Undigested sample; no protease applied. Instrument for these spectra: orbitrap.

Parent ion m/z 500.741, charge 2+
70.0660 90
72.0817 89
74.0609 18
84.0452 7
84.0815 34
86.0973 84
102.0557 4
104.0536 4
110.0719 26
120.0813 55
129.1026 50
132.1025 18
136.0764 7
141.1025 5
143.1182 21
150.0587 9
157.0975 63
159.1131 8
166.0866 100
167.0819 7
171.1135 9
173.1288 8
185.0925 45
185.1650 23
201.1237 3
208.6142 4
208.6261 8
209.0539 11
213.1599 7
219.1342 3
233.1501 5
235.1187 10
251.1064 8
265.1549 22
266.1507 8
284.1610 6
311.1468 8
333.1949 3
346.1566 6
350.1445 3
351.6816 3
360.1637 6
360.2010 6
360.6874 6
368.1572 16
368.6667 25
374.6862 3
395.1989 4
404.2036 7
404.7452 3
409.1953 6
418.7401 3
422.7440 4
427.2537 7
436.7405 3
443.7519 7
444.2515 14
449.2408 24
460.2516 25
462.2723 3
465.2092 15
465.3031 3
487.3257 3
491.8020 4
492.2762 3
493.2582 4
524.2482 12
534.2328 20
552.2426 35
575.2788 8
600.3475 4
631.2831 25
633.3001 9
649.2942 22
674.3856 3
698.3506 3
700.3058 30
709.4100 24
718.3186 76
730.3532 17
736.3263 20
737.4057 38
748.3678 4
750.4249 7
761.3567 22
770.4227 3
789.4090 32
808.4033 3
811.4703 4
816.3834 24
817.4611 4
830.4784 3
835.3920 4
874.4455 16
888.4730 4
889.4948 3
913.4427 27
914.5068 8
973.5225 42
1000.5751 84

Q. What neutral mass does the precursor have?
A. 999.467 Da, found by subtracting 1.00728 from the m/z and multiplying the difference by 2.

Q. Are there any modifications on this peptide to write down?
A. No.

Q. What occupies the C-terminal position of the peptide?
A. That is phenylalanine (F).

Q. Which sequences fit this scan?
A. SPTEHPSVF (99%)

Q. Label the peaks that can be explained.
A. 166.09 y1, 70.07 immonium P, 72.08 immonium V, 718.32 b7-H2O, 157.10 a2, 120.08 immonium F, 185.09 b2, 552.24 b5, 913.44 y8, 110.07 immonium H, 631.28 b6-H2O, 368.67 b7++, 449.24 y4, 816.38 y7, 265.15 y2, 649.29 b6, 736.33 b7, 534.23 b5-H2O, 74.06 immonium T, 368.16 internal-TEH, 465.21 internal-PTEH, 524.25 a5, 235.12 internal-HP, 266.15 internal-PSV-H2O, 167.08 b2-H2O, 84.05 immonium E-H2O, 284.16 internal-PSV, 409.20 b8-H2O++, 102.06 immonium E, 835.39 b8, 350.14 internal-TEH-H2O

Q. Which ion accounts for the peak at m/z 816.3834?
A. m/z 816.3834 = y7; the last 7 residues (TEHPSVF), charge 1+.

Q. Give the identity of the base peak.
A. At m/z 166.0866: y1, corresponding to the last residue (F), charge 1+.